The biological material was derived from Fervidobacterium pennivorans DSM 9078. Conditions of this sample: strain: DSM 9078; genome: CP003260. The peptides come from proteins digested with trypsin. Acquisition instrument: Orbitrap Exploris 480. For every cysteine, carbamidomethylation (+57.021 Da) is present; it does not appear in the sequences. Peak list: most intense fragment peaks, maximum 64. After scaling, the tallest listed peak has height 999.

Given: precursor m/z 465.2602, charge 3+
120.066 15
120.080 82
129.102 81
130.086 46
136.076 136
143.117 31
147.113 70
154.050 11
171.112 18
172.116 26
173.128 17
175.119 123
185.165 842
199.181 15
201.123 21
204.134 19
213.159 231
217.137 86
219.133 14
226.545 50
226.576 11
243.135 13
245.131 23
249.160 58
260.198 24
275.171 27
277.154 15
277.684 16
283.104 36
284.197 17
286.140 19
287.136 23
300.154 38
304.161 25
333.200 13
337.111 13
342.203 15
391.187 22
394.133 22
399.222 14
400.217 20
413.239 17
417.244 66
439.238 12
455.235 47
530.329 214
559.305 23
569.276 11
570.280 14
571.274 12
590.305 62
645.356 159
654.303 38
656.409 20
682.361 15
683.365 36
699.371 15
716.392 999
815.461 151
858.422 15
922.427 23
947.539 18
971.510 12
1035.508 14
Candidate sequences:
  VISM[Oxidation]GPHPWLIK 90%
Modifications: oxidation on M4
Formula: C66H104N16O15S
Calculated mass: 1392.7588 Da
Mass error: -0.0 ppm
Intensity explained: 30%
Cleavages seen: 5 of 11
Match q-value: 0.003
Protein's organism: Fervidobacterium pennivorans
Precursor neutral mass: 1392.759 Da
Residues whose order the peaks leave open: V1-I2, S3-M4, G5-H7, P8-L10
Labelled peaks:
y1	147.11
y2	260.20
y5	656.41
y8	947.54
b2	213.16
y1-H2O	129.10
y1-NH3	130.09
a2	185.17
Probable co-eluting peptide: LVADIIER, 2+, precursor 464.78. Ions: y1 175.12, b3 284.20, y2 304.16, b4 399.22, y3 417.24, y4 530.33, y5 645.36, y6 716.39, y7 815.46